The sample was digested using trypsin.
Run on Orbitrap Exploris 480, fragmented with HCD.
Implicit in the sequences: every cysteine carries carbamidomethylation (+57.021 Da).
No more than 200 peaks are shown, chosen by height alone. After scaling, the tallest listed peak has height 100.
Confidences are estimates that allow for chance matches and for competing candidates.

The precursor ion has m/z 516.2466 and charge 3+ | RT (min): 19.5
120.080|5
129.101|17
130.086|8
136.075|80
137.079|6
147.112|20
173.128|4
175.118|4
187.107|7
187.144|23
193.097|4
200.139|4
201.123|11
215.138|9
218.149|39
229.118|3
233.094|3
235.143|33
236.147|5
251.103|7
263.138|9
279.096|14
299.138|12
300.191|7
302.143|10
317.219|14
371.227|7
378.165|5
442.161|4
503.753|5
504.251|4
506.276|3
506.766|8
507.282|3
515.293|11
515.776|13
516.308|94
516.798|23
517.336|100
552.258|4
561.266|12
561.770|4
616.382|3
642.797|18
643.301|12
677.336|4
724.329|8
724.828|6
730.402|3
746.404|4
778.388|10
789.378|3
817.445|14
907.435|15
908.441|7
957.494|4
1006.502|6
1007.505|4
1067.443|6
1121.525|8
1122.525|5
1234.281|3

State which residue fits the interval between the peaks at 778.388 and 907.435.
Difference 129.047, in line with glutamate (E) (residue mass 129.043).

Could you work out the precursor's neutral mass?
M = (m/z − 1.00728) × 3 = 1545.718 Da.

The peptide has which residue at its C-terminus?
K, lysine.

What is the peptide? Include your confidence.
{"VYYDVETDKTDAK": 0.99}

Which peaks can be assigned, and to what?
y1-H2O = 129.10; y1-NH3 = 130.09; Imm-Y = 136.08; Imm-Y 13C = 137.08; y1 = 147.11; y2-H2O = 200.14; y2-NH3 = 201.12; y2 = 218.15; int. VE = 229.12; a2 = 235.14; a2 13C = 236.15; int. YD-CO = 251.10; b2 = 263.14; int. YD = 279.10; int. YDV = 378.17; int. YYD = 442.16; y9^2 = 503.75; y9^2 13C = 504.25; y10-H2O^2 = 552.26; y10^2 = 561.27; y10^2 13C = 561.77; y11^2 = 642.80; y11^2 13C = 643.30; y6 = 677.34; y12^2 = 724.33; y12^2 13C = 724.83; y7 = 778.39; y8 = 907.44; y8 13C = 908.44; y9 = 1006.50; y9 13C = 1007.51; y10 = 1121.53; y10 13C = 1122.53

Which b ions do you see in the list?
b2.